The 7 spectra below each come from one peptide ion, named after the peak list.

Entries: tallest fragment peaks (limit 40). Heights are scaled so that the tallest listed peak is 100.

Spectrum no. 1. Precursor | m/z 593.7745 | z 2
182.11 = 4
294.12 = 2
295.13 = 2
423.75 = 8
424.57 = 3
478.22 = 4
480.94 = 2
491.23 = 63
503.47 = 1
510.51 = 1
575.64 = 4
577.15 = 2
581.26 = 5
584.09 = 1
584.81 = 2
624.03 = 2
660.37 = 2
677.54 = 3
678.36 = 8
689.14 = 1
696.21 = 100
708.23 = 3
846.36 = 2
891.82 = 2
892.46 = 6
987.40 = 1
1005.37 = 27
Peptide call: YDSSGWPVIY
Confidence in the match: 90%
Other candidates: -
Monoisotopic mass: 1185.5342 Da | Precursor mass error: +0.2 ppm | Bond coverage: 4 of 9 | Observed mass: 1185.534 Da
Annotation: 696.21 [b6]; 491.23 [y4]; 1005.37 [b9]; 678.36 [b6-H2O]; 892.46 [b8]; 182.11 [y1]; 677.54 [y5]

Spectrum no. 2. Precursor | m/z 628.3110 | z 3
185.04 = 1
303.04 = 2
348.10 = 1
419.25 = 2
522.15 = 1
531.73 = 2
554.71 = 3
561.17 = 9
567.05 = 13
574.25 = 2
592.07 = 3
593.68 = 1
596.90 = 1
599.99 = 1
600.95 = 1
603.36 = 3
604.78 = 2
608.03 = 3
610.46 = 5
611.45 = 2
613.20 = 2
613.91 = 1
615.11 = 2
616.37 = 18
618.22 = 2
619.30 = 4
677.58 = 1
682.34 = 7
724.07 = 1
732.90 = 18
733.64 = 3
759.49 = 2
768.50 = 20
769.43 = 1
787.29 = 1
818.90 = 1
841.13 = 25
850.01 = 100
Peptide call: ALYATTGDSTDYLHGVAK
Confidence in the match: 90%
Other candidates: -
Monoisotopic mass: 1881.9109 Da | Precursor mass error: +0.2 ppm | Bond coverage: 5 of 17 | Observed mass: 1881.911 Da
Annotation: 850.01 [y16++]; 841.13 [y16-H2O++]; 768.50 [y15++]; 732.90 [y14++]; 567.05 [y16+++]; 561.17 [y16-H2O+++]; 682.34 [y13++]; 419.25 [b4]; 604.78 [y17+++]

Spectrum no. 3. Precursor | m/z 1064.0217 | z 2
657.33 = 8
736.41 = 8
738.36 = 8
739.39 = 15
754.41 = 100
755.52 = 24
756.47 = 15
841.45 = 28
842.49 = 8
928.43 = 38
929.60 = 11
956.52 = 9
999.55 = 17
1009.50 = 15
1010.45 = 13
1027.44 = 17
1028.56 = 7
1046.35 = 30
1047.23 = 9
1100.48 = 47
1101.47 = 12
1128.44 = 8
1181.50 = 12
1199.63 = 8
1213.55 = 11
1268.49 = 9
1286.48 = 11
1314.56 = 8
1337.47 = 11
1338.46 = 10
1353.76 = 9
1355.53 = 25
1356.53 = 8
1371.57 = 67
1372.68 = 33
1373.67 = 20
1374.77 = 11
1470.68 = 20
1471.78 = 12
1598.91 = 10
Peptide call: SQNQAQVGTLTASSPPYSYK
Confidence in the match: 99%
Other candidates: -
Monoisotopic mass: 2126.0280 Da | Precursor mass error: +0.4 ppm | Bond coverage: 10 of 19 | Observed mass: 2126.029 Da
Annotation: 754.41 [y6]; 1371.57 [y13]; 1100.48 [y10]; 928.43 [y8]; 1372.68 [y13 isotope]; 841.45 [y7]; 1355.53 [b14-H2O]; 755.52 [y6 isotope]; 1373.67 [b14]; 1470.68 [y14 or b15]; 1027.44 [b10]; 999.55 [y9]; 739.39 [b7-NH3]; 1009.50 [b10-H2O]; 1181.50 [b12-H2O]; 1101.47 [y10 isotope]; 1213.55 [y11]; 1286.48 [b13]; 1374.77 [b14 isotope]; 929.60 [y8 isotope]; 1598.91 [y15]; 1268.49 [b13-H2O]; 956.52 [y18++]; 1356.53 [b14-H2O isotope]; 842.49 [y7 isotope]; 1314.56 [y12]; 738.36 [b7-H2O]; 736.41 [y6-H2O]; 1199.63 [b12]; 1128.44 [b11]; 1028.56 [b10 isotope]

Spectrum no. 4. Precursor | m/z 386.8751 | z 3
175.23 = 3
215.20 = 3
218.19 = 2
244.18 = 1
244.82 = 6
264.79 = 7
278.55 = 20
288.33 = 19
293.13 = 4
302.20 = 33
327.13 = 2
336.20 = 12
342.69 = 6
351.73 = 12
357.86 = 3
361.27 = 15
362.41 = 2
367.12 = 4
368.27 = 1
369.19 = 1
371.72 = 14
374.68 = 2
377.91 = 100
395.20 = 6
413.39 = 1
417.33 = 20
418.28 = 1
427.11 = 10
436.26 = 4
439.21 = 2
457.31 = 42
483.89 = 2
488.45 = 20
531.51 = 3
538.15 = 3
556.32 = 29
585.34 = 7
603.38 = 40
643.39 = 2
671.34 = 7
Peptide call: KDGGVVDAELR
Confidence in the match: 99%
Other candidates: -
Monoisotopic mass: 1157.6041 Da | Precursor mass error: -0.5 ppm | Bond coverage: 6 of 10 | Observed mass: 1157.603 Da
Annotation: 457.31 [b5]; 603.38 [y5]; 302.20 [y5++]; 556.32 [b6]; 488.45 [y4]; 417.33 [y3]; 278.55 [b6++]; 288.33 [y2]; 371.72 [b8++]; 351.73 [y6++]; 336.20 [b7++]; 585.34 [y5-H2O]; 671.34 [b7]; 244.82 [y4++]; 436.26 [b9++]; 175.23 [y1]; 483.89 [b10-H2O++]; 418.28 [y3 isotope]

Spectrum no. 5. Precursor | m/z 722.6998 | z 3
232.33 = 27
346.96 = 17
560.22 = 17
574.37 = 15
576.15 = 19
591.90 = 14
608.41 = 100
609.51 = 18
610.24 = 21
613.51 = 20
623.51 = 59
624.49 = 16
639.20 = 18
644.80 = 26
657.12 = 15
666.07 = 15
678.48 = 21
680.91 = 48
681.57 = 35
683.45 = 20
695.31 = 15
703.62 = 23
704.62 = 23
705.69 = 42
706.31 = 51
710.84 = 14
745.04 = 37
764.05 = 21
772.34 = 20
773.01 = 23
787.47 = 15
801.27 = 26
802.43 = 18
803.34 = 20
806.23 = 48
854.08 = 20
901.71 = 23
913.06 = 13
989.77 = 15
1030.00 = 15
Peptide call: SQVSYIQPLGNGDAIYIGDR
Confidence in the match: 90%
Other candidates: -
Monoisotopic mass: 2165.0753 Da | Precursor mass error: +1.0 ppm | Bond coverage: 5 of 19 | Observed mass: 2165.078 Da
Annotation: 623.51 [y5]; 806.23 [b7]; 745.04 [y14++]; 901.71 [b17-H2O++]; 678.48 [b6]; 854.08 [b16++]; 576.15 [y11++]; 624.49 [y5 isotope]

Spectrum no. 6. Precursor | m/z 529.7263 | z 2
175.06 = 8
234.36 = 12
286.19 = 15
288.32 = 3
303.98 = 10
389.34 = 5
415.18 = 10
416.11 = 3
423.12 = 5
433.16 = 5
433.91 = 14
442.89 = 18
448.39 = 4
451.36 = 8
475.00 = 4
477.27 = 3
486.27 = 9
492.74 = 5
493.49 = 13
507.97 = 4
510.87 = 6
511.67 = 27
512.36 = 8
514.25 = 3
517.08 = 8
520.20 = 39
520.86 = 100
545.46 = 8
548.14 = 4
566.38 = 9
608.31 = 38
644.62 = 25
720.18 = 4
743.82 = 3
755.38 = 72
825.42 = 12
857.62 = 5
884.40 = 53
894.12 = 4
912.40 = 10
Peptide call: SSEFDC[Carbamidomethyl]VSK
Confidence in the match: 99%
Other candidates: -
Monoisotopic mass: 1057.4386 Da | Precursor mass error: -0.5 ppm | Bond coverage: 7 of 8 | Observed mass: 1057.438 Da
Annotation: 520.86 [precursor-H2O++]; 755.38 [y6]; 884.40 [y7]; 608.31 [y5]; 442.89 [y7++]; 286.19 [b3-H2O]; 433.91 [y7-H2O++]; 493.49 [y4]; 825.42 [b7]; 234.36 [y2]; 912.40 [b8]; 303.98 [b3]; 486.27 [y8++]; 566.38 [b5]; 451.36 [b4]; 175.06 [b2]; 433.16 [b4-H2O]; 548.14 [b5-H2O]

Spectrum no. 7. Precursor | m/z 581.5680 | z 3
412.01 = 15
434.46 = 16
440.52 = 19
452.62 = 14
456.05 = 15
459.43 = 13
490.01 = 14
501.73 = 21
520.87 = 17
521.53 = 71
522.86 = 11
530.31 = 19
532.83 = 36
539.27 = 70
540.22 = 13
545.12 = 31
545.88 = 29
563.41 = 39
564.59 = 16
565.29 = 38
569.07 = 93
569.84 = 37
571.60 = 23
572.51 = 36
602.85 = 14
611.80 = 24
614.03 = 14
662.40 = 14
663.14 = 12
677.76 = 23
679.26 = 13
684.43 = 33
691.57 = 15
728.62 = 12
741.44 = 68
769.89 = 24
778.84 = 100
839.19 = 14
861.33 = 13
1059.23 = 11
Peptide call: GTQDYNC[Carbamidomethyl]YGYSC[Carbamidomethyl]VR
Confidence in the match: 99%
Other candidates: -
Monoisotopic mass: 1741.6825 Da | Precursor mass error: -0.2 ppm | Bond coverage: 6 of 13 | Observed mass: 1741.682 Da
Annotation: 521.53 [y4 or b9-H2O++]; 741.44 [y6]; 565.29 [b5]; 532.83 [y8++]; 684.43 [y5]; 611.80 [b10++]; 501.73 [b8++]; 530.31 [b9++]; 434.46 [y3]; 662.40 [b6-NH3 or y10-H2O++]; 602.85 [b10-H2O++]; 679.26 [b6]

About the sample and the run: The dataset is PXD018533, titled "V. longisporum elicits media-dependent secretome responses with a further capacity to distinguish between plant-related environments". Species of origin: Verticillium longisporum. Supernatant proteins precipitated with TCA/acetone, separated by 12% SDS-PAGE, lanes cut into ten slices, in-gel trypsin digestion; C18 PepMap nano-LC with LTQ Velos Pro MS/MS; Proteome Discoverer Sequest/Mascot search, spectral counting. Conditions of this sample: strain: Vl43; material: culture supernatant (exoproteome); medium: simulated xylem medium; time: 4 days in test medium after 4 days pre-culture. Digest: trypsin. Which instrument and fragmentation? LTQ Orbitrap Velos and CID. Fragment masses are of low resolution, good to about 0.5 m/z.